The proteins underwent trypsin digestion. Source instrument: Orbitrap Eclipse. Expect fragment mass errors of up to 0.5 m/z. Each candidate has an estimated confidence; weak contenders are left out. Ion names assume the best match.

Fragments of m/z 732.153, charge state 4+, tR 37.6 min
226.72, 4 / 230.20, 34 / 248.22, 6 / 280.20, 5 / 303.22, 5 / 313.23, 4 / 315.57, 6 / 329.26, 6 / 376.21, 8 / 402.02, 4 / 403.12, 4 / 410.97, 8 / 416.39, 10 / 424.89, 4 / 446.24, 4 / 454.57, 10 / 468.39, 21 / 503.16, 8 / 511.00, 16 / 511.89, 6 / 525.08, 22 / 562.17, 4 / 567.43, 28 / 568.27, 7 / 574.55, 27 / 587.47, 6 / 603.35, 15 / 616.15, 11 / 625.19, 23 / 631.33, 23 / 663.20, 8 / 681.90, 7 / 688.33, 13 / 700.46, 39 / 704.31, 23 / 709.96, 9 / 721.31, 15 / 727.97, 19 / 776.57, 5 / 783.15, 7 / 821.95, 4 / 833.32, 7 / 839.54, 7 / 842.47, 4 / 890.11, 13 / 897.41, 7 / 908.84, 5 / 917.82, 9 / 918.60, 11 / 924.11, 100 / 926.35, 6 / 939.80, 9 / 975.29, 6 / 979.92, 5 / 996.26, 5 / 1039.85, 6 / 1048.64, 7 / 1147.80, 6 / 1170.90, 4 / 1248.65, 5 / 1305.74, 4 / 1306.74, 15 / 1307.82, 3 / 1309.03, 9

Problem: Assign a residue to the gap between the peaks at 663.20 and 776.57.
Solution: The distance between the peaks is 113.37, which fits the residue mass of leucine or isoleucine (L/I), 113.08.

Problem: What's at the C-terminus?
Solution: The residue is arginine (R).

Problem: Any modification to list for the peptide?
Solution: Yes, as follows: a TMT 6/10/11-plex tag on the N-terminus, a TMT 6/10/11-plex tag on K1, carbamidomethylation on C2, a TMT 6/10/11-plex tag on K12 and carbamidomethylation on C15.

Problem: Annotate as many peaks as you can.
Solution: 303.22 -> y2 | 562.17 -> y4 | 663.20 -> y5 | 776.57 -> y6 | 567.43 -> y7²⁺ | 681.90 -> y9²⁺ | 890.11 -> y12²⁺ | 939.80 -> y13²⁺ | 996.26 -> y14²⁺ | 1039.85 -> y15²⁺ | 587.47 -> b1 | 424.89 -> b3²⁺ | 468.39 -> b4²⁺ | 1048.64 -> b5 | 525.08 -> b5²⁺ | 1147.80 -> b6 | 574.55 -> b6²⁺ | 918.60 -> b4-NH3 | 625.19 -> b7²⁺ or y8²⁺ | 727.97 -> p-H2O⁴⁺

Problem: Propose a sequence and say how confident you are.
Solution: (tmt)-K(tmt)C(cam)TSLVTWENDK(tmt)LTC(cam)VQR
Est. probability: 0.99

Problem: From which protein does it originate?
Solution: Retinoid-binding protein 7 (Rbp7, Q9EPC5), residues 82 to 99.